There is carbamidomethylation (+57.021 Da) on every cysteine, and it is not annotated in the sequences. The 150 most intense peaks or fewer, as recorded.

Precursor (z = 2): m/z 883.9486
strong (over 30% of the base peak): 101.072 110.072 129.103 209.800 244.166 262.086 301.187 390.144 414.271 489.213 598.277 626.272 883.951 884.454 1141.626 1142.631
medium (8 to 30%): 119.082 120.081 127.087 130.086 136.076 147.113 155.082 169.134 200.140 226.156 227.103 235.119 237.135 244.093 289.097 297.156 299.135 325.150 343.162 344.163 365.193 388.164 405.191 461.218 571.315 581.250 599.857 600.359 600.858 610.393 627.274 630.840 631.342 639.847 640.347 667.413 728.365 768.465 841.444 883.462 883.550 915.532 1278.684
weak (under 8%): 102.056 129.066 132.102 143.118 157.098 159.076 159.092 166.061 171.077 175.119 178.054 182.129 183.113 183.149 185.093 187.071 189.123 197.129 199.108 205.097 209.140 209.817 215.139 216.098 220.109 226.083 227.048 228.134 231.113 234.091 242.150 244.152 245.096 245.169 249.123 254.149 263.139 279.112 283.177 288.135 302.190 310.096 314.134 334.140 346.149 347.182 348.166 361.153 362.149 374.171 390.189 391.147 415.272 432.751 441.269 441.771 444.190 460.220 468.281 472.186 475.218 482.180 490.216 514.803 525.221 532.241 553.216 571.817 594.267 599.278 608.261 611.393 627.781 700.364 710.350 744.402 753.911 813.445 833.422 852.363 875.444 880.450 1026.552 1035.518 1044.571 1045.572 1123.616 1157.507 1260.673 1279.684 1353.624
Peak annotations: y11 (1141.626), b3 (390.144), y3 (301.187), H immonium (110.072), y2 (244.166), b5 (626.272), b2 (262.086), a5 (598.277), Q immonium (101.072), b4 (489.213), y4 (414.271), precursor^2 (883.951), y11 isotope (1142.631), precursor^2 isotope (884.454), y1-18 (129.103), y12^2 (639.847), y12-18^2 (630.840), a4 (461.218), y2-18 (226.156), F immonium (120.081), y7 (667.413), y1 (147.113), y6 (610.393), GP-28 internal (127.087), HP internal (235.119), y9 (915.532), y12-18^2 isotope (631.342), VH internal (237.135), y12 (1278.684), y8 (768.465), GP internal (155.082), QV-28 internal (200.140), PE internal (227.103), b5 isotope (627.274), QVH internal (365.193), PV-28 internal (169.134), y1-17 (130.086), y11^2 (571.315), CQV internal (388.164), CQ internal (289.097), y12^2 isotope (640.347), y12 isotope (1279.684), a5 isotope (599.278), a2 (234.091), VH-28 internal (209.140), b3 isotope (391.147), y10 (1044.571), y3-18 (283.177), QV internal (228.134), b5-18 (608.261), y3 isotope (302.190), y4 isotope (415.272), y11^2 isotope (571.817), PEF internal (374.171), b10 (1157.507), y14-18^2 (744.402), y11-18 (1123.616), y12-18 (1260.673), TG internal (159.076), PE-28 internal (199.108), y10 isotope (1045.572), PEFTG internal (532.241), CQVH internal (525.221), b4 isotope (490.216), FT internal (249.123), PEFT internal (475.218), PV internal (197.129), E immonium (102.056), y2 isotope (245.169), b12 (1353.624), y6 isotope (611.393), GPV internal (254.149), b4-17 (472.186), b7 (852.363), a3 (362.149), y15^2 (833.422), FT-18 internal (231.113)
Top hit: TCQVHPEFTGPVLGPK
Estimated probability: 99%
Mods: only the fixed ones | Formula: C79H123N21O23S | Calculated mass: 1765.8821 Da | Precursor error: +0.3 ppm | Share of listed intensity explained: 73% | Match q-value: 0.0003 | Observed mass: 1765.883 Da | Residues whose order the peaks leave open: P11-V12

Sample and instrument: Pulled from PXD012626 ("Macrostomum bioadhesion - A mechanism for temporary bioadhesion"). This one is from Macrostomum lignano. Sample details: strain: DV1. The protease here was trypsin. Spectra from Q Exactive, fragmentation method HCD.